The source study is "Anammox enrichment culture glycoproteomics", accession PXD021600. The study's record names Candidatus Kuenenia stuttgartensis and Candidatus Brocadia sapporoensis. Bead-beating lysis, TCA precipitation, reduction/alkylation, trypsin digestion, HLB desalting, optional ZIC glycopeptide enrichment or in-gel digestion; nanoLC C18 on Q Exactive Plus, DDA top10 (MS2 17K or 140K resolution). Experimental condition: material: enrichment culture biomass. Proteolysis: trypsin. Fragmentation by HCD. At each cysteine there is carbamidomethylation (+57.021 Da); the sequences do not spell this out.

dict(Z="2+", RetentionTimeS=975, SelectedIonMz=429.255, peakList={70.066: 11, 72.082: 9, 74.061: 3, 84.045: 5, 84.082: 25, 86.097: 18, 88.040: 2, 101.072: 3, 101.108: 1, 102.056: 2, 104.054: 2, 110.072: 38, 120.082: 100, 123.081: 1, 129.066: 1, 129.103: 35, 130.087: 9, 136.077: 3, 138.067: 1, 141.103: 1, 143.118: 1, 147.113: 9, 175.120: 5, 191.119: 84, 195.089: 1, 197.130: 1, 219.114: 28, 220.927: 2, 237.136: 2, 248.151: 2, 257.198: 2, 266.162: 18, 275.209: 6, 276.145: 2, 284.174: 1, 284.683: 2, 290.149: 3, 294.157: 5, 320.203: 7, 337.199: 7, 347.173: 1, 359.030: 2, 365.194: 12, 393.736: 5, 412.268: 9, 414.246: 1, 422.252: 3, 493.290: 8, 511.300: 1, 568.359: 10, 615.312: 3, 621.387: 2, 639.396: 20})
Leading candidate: AFAGVHKK (almost certain)
Modifications: none
Molecular formula: C40H64N12O9
Calculated monoisotopic mass: 856.4919 Da
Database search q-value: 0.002
Termini: one end was not made by the enzyme
Order not fixed by the main ion series: none
Annotation:
ion	m/z
imm(V)	72.082
imm(K-NH3)	84.082
internal AG-CO	101.072
imm(K)	101.108
imm(H)	110.072
imm(F)	120.082
internal AG	129.066
y1-H2O	129.103
y1-NH3	130.087
y1	147.113
a2	191.119
b2	219.114
internal VH	237.136
y2-H2O	257.198
internal HK	266.162
y2	275.209
y5++	284.683
b3	290.149
internal GVH	294.157
y6++	320.203
b4	347.173
internal AGVH	365.194
y7++	393.736
y3	412.268
internal GVHK	422.252
y5	568.359
y6	639.396